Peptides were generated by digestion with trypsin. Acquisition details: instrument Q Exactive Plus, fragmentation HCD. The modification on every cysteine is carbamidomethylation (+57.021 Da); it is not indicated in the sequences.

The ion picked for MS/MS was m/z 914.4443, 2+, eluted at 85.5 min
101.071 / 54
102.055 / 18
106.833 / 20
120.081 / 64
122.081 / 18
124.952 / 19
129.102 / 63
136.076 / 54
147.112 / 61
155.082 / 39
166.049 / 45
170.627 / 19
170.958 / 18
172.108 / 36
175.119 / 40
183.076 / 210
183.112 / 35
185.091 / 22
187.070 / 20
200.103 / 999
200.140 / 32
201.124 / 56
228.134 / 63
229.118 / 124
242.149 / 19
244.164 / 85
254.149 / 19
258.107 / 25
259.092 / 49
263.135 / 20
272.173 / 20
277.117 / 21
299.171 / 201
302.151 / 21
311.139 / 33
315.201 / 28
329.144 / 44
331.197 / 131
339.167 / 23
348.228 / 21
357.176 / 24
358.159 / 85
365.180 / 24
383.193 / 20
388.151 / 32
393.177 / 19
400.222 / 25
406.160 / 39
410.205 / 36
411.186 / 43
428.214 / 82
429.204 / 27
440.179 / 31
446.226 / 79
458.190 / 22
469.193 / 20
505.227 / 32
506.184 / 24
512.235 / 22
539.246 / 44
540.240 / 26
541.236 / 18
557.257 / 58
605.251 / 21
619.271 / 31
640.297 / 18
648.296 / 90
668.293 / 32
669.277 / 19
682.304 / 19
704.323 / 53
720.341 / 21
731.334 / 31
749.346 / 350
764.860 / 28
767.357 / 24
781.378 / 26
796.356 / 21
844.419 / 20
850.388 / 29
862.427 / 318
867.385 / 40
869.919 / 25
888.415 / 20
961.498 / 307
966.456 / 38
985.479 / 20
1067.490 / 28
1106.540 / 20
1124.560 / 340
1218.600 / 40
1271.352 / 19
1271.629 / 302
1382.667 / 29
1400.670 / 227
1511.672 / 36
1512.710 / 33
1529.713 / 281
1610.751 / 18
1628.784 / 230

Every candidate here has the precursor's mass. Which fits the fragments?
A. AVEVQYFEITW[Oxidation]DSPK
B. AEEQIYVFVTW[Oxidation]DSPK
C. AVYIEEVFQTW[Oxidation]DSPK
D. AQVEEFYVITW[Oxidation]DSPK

Answer: D
b and y ions with a match: 10 for A, 8 for B, 7 for C and 21 for D.

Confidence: probable
Ion assignments: {"immonium Q": 101.071, "immonium E": 102.055, "immonium F": 120.081, "y_1-H2O": 129.102, "immonium Y": 136.076, "y_1": 147.112, "a_2": 172.108, "b_2-NH3": 183.076, "int(SP)": 185.091, "b_2": 200.103, "int(QV-CO)": 200.140, "int(VE-CO)": 201.124, "int(QV)": 228.134, "int(VE)": 229.118, "y_2": 244.164, "int(EE)": 259.092, "int(EF)": 277.117, "b_3": 299.171, "int(FY)": 311.139, "y_3": 331.197, "int(QVE-H2O)": 339.167, "int(QVE)": 357.176, "int(VEE)": 358.159, "int(EEF-H2O)": 388.151, "int(EEF)": 406.160, "b_4-H2O": 410.205, "b_4-NH3": 411.186, "b_4": 428.214, "int(EFY)": 440.179, "y_4": 446.226, "int(VEEF)": 505.227, "int(TW[Oxidation]DS)": 506.184, "b_5-H2O": 539.246, "b_5": 557.257, "y_5": 648.296, "b_6": 704.323, "y_6-H2O": 731.334, "y_6": 749.346, "y_7-H2O": 844.419, "y_7": 862.427, "b_7": 867.385, "y_14-H2O++": 869.919, "y_8": 961.498, "b_8": 966.456, "y_9-H2O": 1106.540, "y_9": 1124.560, "y_10": 1271.629, "b_11": 1382.667, "y_11": 1400.670, "y_12": 1529.713, "y_13": 1628.784}